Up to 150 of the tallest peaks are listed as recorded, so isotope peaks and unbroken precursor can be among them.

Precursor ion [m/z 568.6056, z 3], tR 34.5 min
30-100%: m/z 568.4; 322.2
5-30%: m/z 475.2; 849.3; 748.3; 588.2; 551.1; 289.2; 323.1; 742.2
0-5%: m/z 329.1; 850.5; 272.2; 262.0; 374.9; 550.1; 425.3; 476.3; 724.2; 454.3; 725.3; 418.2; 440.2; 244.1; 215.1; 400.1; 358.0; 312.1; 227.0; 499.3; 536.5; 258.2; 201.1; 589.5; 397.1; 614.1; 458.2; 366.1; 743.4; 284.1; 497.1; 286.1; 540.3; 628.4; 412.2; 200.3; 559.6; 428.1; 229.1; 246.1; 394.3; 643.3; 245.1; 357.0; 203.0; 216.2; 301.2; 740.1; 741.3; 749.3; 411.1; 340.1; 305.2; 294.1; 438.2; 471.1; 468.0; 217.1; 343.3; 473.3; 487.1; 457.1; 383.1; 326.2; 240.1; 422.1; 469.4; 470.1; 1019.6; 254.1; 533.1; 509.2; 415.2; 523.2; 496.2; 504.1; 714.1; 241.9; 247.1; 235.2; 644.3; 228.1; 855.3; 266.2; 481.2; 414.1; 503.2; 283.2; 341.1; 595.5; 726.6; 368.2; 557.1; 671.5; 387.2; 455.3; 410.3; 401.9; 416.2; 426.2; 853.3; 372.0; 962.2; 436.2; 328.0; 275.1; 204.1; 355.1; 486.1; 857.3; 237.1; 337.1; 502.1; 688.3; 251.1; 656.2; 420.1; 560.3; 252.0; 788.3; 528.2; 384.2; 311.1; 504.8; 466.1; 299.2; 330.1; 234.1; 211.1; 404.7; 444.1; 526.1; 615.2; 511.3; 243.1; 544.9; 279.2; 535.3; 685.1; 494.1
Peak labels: 272.2 y2-17, 289.2 y2, 329.1 b3, 374.9 y6^2+, 418.2 y3, 425.3 y7^2+, 475.2 y4, 476.3 y4 isotope, 499.3 b5, 588.2 y5, 724.2 b8-18, 742.2 b8, 743.4 b8 isotope, 748.3 y6, 749.3 y6 isotope, 849.3 y7
Top candidate: AQEAVDAGITC[+57.0215]LGENR (0.99)
PTMs: carbamidomethylation on C11
Elemental formula: C68H114N22O27S
Theoretical neutral mass: 1702.7944 Da
Explained intensity: 22%
Source protein: Pyridoxal phosphate homeostasis protein (ylmE, O31727)
Location: 42-57
Observed mass: 1702.795 Da
Order not fixed by the main ion series: A1-E3, A4-V5, D6-G8, N15-R16

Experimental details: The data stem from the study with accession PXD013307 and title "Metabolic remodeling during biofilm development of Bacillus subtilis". The material is from Bacillus subtilis subsp. subtilis NCIB 3610 = ATCC 6051 = DSM 10. Conditions of this sample: strain: NCIB 3610; material: pellicle biofilm cells; time: 32 h. The peptides come from proteins digested with trypsin. Precursors were fragmented using HCD. Low-resolution MS/MS; allow 0.5 m/z on fragment masses.